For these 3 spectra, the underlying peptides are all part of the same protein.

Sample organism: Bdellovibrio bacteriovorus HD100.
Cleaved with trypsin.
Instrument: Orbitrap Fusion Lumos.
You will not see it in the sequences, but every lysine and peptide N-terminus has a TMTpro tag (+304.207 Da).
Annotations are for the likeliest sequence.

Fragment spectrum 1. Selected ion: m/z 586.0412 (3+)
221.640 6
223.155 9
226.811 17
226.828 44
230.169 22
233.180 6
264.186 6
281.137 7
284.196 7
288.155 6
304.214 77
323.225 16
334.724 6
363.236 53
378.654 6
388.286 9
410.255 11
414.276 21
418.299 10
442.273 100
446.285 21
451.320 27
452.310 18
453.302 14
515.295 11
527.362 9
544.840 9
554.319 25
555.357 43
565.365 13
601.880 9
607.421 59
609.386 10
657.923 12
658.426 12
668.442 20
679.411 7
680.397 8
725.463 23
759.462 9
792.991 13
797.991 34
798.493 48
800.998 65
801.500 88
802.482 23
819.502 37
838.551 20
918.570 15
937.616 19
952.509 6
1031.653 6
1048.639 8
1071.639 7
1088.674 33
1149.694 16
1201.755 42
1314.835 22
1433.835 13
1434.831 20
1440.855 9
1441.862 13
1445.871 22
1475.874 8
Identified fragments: 607.421 -> y2+, 304.214 -> y2++, 819.502 -> y4+, 410.255 -> y4++, 918.570 -> y5+, 1031.653 -> y6+, 1088.674 -> y7+, 544.840 -> y7++, 1201.755 -> y8+, 1314.835 -> y9+, 657.923 -> y9++, 442.273 -> b1+, 221.640 -> b1++, 555.357 -> b2+, 668.442 -> b3+, 334.724 -> b3++, 725.463 -> b4+, 363.236 -> b4++, 838.551 -> b5+, 937.616 -> b6+, 1149.694 -> b8+, 1071.639 -> y7-NH3+, 414.276 -> a1+, 527.362 -> a2+, 284.196 -> internal ILG, 658.426 -> y9++ 13C
Shortlist:
  HILGIVPDKR	confident, 99%

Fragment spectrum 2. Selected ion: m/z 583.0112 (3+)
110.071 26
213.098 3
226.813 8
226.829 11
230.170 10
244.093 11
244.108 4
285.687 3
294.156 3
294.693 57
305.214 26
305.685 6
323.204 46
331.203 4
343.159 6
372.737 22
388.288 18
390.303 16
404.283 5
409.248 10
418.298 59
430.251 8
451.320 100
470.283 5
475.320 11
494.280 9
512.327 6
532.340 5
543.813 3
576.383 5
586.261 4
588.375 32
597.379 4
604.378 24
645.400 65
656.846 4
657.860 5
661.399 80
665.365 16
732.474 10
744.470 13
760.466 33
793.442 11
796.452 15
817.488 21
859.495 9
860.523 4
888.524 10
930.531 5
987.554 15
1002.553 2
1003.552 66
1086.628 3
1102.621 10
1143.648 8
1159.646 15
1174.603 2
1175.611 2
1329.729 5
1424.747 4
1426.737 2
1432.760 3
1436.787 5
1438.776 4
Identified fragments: 451.320 -> y1+, 588.375 -> y2+, 294.693 -> y2++, 645.400 -> y3+, 323.204 -> y3++, 744.470 -> y4+, 372.737 -> y4++, 859.495 -> y5+, 430.251 -> y5++, 930.531 -> y6+, 987.554 -> y7+, 494.280 -> y7++, 1086.628 -> y8+, 543.813 -> y8++, 1143.648 -> y9+, 1329.729 -> y10+, 665.365 -> y10++, 418.298 -> b1+, 604.378 -> b2+, 661.399 -> b3+, 760.466 -> b4+, 817.488 -> b5+, 888.524 -> b6+, 1003.552 -> b7+, 1102.621 -> b8+, 1159.646 -> b9+, 656.846 -> y10-NH3++, 390.303 -> a1+, 576.383 -> a2+, 732.474 -> a4+, 244.093 -> internal GAD, 244.108 -> internal WG, 294.156 -> internal VGH, 343.159 -> internal VGAD, 110.071 -> imm H, 305.214 -> intact tag
Shortlist:
  IWGVGADVGHK	confident, 99%

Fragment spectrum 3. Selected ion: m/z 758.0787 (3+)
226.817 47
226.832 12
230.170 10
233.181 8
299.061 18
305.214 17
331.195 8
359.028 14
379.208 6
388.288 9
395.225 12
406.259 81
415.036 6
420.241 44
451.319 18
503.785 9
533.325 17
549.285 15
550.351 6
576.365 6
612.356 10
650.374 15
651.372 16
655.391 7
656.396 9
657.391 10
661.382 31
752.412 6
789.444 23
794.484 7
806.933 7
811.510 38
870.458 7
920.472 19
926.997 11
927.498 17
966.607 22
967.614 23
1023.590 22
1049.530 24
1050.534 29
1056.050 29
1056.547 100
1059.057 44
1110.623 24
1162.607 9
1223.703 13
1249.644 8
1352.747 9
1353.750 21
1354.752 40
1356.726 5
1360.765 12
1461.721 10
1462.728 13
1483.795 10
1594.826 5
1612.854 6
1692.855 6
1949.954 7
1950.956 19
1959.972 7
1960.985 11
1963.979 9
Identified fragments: 451.319 -> y1+, 811.510 -> y4+, 406.259 -> y4++, 1023.590 -> y6+, 1110.623 -> y7+, 1223.703 -> y8+, 612.356 -> y8++, 1352.747 -> y9+, 1483.795 -> y10+, 870.458 -> y12++, 926.997 -> y13++, 420.241 -> b1+, 533.325 -> b2+, 661.382 -> b3+, 789.444 -> b4+, 1049.530 -> b6+, 1162.607 -> b7+, 1249.644 -> b8+, 1461.721 -> b10+, 794.484 -> y4-NH3+, 503.785 -> y6-NH3++, 1594.826 -> y11-NH3+, 305.214 -> intact tag, 927.498 -> y13++ 13C, 1050.534 -> b6+ 13C, 1462.728 -> b10+ 13C
Shortlist:
  DLQQMEISPDGFRK	confident, 99%

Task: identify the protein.
Uncharacterized protein (Bd2680, Q6MJT8).